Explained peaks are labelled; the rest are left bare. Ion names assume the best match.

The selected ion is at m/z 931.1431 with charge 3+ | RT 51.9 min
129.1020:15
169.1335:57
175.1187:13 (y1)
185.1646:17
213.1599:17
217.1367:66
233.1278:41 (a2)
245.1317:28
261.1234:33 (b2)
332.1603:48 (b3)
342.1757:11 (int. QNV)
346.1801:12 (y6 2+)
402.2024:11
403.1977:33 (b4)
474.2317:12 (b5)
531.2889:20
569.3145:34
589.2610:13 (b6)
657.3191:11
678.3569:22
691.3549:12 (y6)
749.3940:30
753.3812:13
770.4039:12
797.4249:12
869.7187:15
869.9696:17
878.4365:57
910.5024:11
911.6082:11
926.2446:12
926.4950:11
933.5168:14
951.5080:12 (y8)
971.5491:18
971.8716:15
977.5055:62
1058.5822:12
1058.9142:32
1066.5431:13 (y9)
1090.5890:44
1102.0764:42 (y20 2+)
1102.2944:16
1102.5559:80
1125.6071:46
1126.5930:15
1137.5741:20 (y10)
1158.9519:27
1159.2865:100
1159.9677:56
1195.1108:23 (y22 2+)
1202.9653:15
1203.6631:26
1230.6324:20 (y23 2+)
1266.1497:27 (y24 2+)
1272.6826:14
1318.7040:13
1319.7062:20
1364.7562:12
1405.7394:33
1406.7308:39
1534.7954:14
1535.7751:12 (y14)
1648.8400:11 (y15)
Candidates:
* (+26.02)-SFAAADPLTDKIGQNVADFLAADMKR: 0.35
Observed mass: 2790.407 Da

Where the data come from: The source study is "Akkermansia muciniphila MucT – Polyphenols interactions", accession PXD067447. Sample organism: Akkermansia muciniphila ATCC BAA-835. The sample: strain: MucT (ATCC BAA-835); material: cells; medium: basal medium; treatment: vehicle control; time: 21 h. Digested with trypsin. Spectra were acquired by HCD fragmentation; the instrument was Orbitrap Exploris 480.